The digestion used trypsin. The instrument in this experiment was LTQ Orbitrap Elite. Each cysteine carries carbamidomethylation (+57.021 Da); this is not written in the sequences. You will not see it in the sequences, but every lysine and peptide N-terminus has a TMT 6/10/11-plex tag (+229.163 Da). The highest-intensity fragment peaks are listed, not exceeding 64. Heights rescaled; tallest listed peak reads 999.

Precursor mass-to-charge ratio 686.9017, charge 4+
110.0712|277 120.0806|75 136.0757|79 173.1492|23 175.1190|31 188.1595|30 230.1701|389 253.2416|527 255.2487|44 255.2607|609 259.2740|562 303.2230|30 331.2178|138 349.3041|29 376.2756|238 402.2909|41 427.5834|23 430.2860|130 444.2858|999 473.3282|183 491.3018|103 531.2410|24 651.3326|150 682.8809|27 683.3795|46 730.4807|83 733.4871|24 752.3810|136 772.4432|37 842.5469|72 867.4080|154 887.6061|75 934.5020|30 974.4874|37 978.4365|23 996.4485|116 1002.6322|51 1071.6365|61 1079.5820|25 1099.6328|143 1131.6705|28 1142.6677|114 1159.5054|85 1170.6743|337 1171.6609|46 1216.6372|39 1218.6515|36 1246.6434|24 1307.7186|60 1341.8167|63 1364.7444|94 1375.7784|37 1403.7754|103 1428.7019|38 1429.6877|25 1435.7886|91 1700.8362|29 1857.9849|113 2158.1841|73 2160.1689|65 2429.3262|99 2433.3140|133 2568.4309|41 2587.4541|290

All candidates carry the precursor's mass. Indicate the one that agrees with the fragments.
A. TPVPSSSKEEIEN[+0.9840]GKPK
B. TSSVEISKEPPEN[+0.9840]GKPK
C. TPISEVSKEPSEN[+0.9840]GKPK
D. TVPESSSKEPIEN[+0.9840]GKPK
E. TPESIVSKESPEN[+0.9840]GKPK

Answer: D (TVPESSSKEPIEN[+0.9840]GKPK). Matched b and y ions stand at 7 for A, 7 for B, 7 for C, 11 for D and 7 for E.

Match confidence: very strong, 99%
Annotation: 376.2756 = y1, 473.3282 = y2, 887.6061 = y4, 1002.6322 = y5, 1131.6705 = y6, 1341.8167 = y8, 772.4432 = y15³⁺, 331.2178 = b1, 430.2860 = b2, 1403.7754 = b9, 1857.9849 = b13, 303.2230 = a1, 402.2909 = a2, 1375.7784 = a9, 230.1701 = tag ion